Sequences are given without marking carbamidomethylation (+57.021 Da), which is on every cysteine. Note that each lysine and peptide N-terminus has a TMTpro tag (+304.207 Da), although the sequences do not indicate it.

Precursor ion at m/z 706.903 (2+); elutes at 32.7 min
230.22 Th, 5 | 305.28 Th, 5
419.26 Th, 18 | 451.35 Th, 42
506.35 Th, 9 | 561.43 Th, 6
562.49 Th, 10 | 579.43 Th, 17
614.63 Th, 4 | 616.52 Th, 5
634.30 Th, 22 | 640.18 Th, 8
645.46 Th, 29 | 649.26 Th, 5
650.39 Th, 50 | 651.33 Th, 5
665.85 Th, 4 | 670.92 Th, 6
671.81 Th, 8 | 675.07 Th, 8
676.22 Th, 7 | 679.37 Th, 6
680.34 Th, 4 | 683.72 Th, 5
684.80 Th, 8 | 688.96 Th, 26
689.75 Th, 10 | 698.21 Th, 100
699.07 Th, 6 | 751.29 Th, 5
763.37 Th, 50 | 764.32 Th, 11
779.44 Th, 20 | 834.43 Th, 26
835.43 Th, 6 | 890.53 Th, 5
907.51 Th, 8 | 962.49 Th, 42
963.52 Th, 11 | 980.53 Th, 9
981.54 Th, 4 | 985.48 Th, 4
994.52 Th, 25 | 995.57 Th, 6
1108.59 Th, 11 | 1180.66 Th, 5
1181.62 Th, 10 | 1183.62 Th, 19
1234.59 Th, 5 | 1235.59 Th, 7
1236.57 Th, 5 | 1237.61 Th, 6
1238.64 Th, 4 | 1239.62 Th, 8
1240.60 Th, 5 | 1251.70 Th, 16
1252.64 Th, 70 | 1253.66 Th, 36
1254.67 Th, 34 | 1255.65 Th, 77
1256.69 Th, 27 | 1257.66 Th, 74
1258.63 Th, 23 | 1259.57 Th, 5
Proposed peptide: NSQEAQK (99%)
PTMs: only the fixed ones
Chemical formula: C47[13C]14H103N13[15N]4O20
Calculated mass: 1411.7916 Da
Backbone bonds with an ion: 6 of 6
From protein: Glomulin (GLMN, Q92990)
Residues the ladder does not order: none
Annotated peaks: 419.26 is b1, 451.35 is y1, 506.35 is b2, 561.43 is y2-H2O, 579.43 is y2, 634.30 is b3, 650.39 is y3, 651.33 is y3 isotope, 698.21 is p-H2O++, 763.37 is b4, 764.32 is b4 isotope, 779.44 is y4, 834.43 is b5, 835.43 is b5 isotope, 890.53 is y5-NH3, 907.51 is y5, 962.49 is b6, 963.52 is b6 isotope, 994.52 is y6, 995.57 is y6 isotope

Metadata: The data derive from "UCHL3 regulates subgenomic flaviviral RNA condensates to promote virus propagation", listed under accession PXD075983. Sample organism: Homo sapiens. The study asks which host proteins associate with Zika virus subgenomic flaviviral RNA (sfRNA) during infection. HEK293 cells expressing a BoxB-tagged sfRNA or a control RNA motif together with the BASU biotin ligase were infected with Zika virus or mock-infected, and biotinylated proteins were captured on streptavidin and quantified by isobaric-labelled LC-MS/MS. Proteolysis: trypsin. For these measurements the instrument was Q Exactive HF and fragmentation was done by CID. Fragment m/z values are accurate only to about 0.5.